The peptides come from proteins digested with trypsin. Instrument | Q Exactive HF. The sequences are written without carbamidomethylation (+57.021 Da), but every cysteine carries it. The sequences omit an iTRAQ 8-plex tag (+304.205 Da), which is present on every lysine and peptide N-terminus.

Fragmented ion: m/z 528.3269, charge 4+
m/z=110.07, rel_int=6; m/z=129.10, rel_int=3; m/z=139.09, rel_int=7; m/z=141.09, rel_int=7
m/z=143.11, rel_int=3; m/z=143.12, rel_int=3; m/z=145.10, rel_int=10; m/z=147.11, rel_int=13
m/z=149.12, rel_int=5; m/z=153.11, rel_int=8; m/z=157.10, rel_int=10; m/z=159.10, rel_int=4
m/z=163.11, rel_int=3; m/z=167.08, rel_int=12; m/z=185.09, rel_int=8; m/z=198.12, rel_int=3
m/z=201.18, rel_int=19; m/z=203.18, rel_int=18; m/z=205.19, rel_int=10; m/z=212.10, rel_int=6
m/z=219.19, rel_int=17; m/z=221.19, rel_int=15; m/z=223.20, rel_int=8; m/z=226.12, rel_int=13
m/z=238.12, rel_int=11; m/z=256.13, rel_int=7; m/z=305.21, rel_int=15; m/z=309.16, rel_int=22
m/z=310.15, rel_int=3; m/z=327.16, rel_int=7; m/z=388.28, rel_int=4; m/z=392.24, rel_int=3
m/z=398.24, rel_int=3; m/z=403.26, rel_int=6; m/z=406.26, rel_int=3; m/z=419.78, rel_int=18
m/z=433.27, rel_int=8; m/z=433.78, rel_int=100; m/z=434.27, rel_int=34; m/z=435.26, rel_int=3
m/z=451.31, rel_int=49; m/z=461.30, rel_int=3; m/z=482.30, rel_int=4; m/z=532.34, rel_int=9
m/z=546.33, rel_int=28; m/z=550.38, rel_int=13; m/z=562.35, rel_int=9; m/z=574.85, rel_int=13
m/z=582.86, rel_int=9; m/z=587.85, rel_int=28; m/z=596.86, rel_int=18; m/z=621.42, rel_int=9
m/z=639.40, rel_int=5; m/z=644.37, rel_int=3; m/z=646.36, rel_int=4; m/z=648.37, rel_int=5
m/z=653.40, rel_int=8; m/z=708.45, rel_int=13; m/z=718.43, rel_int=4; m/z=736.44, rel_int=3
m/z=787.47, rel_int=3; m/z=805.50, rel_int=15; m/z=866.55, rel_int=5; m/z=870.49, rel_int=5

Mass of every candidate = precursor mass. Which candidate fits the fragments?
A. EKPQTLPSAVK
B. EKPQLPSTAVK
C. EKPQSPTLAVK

A
Per candidate, the matched b and y ions number 12 for A, 7 for B and 7 for C.

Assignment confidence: 0.99
Peak assignments:
451.31,y1
550.38,y2
621.42,y3
708.45,y4
805.50,y5
403.26,y5++
866.55,b2
433.78,b2++
482.30,b3++
546.33,b4++
596.86,b5++
653.40,b6++
587.85,b5-H2O++
736.44,b8-H2O++
406.26,a1
157.10,int PS-CO
167.08,int PS-H2O
185.09,int PS
198.12,int PQ-CO
226.12,int PQ
238.12,int PSA-H2O
256.13,int PSA
309.16,int PQT-H2O
327.16,int PQT
305.21,whole tag